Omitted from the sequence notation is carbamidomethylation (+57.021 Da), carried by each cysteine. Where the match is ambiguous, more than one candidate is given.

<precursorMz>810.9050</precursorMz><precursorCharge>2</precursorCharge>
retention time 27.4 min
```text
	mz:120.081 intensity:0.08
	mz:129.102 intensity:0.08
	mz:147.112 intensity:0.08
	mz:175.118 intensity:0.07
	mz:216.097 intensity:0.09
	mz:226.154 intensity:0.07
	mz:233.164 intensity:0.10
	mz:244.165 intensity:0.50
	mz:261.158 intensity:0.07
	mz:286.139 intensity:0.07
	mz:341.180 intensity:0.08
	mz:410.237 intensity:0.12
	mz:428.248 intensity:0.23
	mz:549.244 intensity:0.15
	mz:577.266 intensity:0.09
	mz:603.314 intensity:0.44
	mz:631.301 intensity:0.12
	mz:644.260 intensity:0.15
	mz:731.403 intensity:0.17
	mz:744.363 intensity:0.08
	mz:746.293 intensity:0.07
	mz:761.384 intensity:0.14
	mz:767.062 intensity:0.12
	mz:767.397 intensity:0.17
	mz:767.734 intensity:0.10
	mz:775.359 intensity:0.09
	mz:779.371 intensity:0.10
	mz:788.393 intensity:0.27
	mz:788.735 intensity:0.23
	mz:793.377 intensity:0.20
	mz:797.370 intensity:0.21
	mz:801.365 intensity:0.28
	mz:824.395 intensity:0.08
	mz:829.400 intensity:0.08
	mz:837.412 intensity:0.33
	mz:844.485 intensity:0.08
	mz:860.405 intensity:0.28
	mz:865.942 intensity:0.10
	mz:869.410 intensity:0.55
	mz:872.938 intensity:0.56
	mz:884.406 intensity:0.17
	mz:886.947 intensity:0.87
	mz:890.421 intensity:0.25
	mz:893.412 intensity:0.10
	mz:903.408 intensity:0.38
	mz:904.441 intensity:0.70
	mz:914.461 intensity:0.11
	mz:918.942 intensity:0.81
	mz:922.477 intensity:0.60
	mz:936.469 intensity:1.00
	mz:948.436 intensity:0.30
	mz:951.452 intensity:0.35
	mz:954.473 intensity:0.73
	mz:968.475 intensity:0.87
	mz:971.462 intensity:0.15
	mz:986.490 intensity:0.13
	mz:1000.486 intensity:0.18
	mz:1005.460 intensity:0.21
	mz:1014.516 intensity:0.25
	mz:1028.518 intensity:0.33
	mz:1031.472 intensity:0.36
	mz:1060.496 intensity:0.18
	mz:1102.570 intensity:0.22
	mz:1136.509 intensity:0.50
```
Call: IFEEEEIKPIMDK, probability 0.90
Modifications: none | Calculated monoisotopic mass: 1619.8117 Da | Precursor neutral mass: 1619.795 Da | Stretches of unproven order: I1-F2, P9-D12
Matched peaks: 120.081 is immonium F | 129.102 is y1-H2O | 147.112 is y1 | 233.164 is a2 | 261.158 is b2 | 603.314 is y5 | 731.403 is y6 | 844.485 is y7 | 890.421 is b7 | 1000.486 is b8-H2O | 1102.570 is y9

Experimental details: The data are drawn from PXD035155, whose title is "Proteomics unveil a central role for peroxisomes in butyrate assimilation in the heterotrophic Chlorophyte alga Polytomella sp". Sample source (organism): Polytomella sp. SAG 198.80. Sample conditions: strain: SAG 198.80; material: cells; medium: HBP medium with butyrate (1 gC/L); time: exponential growth phase. Enzyme: trypsin. Spectra were acquired on Q Exactive HF.